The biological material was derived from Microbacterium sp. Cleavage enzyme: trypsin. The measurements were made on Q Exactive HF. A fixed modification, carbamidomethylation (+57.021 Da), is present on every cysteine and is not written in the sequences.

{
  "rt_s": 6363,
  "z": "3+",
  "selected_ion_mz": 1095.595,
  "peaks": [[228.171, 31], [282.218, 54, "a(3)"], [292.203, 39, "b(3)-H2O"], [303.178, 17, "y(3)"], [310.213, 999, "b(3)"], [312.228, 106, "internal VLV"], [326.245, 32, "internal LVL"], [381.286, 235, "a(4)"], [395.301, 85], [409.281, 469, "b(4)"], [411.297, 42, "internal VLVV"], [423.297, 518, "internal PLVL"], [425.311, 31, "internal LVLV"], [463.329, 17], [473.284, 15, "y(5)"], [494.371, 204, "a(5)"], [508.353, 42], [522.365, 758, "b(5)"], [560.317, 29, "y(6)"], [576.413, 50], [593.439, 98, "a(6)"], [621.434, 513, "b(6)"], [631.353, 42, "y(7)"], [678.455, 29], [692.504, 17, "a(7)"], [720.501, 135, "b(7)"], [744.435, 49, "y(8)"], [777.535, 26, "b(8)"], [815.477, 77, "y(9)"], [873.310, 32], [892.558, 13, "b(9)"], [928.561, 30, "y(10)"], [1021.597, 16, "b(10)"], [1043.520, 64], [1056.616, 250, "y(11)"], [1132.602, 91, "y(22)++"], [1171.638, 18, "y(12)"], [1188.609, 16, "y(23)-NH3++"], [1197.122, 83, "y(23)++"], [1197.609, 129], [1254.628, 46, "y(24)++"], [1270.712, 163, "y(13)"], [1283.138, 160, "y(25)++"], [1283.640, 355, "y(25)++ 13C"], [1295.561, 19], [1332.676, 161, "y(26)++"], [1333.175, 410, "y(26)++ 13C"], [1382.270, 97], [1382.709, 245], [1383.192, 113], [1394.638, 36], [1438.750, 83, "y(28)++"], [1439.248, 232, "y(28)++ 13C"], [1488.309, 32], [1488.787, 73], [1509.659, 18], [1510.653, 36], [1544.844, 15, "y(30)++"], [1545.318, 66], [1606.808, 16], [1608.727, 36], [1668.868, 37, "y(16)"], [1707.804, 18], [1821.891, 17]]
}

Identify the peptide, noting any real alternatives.
VPLVLVVGDEPTSGPRPWDVDQIALASAVGAR
How sure: 99%

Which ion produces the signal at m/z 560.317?
m/z 560.317 is assigned as y(6), that is, the last 6 residues (SAVGAR), charge 1+.

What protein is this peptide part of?
Thiamine pyrophosphate-binding protein (PWF71_05010, A0AAJ6APZ0, Microbacterium maritypicum), residues 91 to 122; the same sequence is also encoded elsewhere (other genes: 2).

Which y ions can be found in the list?
y3, y5, y6, y7, y8, y9, y10, y11, y12, y13, y16, y22, y23, y24, y25, y26, y28 and y30.

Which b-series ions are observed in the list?
b3, b4, b5, b6, b7, b8, b9 and b10.